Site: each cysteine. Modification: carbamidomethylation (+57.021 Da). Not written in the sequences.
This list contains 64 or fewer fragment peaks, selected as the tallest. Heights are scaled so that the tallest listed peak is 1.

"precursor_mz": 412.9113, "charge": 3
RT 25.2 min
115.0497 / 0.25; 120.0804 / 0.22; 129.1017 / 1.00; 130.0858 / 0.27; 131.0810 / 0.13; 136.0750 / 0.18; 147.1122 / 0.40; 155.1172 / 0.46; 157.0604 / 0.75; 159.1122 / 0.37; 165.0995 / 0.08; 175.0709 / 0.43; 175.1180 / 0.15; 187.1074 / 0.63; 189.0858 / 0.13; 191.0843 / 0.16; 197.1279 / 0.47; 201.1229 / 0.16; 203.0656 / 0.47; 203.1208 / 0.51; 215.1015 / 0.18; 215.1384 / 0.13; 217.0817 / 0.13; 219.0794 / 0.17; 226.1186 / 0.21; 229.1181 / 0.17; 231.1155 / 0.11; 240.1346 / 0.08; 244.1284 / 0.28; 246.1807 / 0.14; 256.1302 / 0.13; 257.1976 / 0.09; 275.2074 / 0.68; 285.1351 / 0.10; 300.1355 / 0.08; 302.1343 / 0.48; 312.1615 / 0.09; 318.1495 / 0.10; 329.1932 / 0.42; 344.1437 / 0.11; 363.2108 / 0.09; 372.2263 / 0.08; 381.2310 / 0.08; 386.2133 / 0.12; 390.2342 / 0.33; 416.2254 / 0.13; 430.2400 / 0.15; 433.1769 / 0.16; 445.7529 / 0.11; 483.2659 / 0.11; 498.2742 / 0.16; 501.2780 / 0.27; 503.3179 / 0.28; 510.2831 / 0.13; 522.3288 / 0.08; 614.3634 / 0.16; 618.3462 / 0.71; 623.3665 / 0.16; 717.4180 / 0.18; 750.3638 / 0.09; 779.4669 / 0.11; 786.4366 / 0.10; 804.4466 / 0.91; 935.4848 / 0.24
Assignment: KPHFIIATPGR, good, 90%
Monoisotopic mass: 1235.7139 Da
Error: -1.5 ppm
Explained intensity: 13%
Bond coverage: 7 of 10
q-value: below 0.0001
From protein: ATP-dependent RNA helicase DBP8 (DBP8, P38719)
Measured neutral mass: 1235.712 Da
Identified fragments:
- 120.0804: immonium F
- 165.0995: y3 2+
- 175.1180: y1
- 312.1615: y3-NH3
- 329.1932: y3
- 363.2108: b3
- 430.2400: y4
- 483.2659: y5-H2O
- 501.2780: y5
- 510.2831: b4
- 614.3634: y6
- 623.3665: b5

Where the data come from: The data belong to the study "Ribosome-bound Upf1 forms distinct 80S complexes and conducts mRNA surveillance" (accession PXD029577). Derived from Saccharomyces cerevisiae. Recorded for this sample: method: Orbitrap Fusion Lumos, C-terminal FLAG tag dataset. Digestion of the proteins employed trypsin.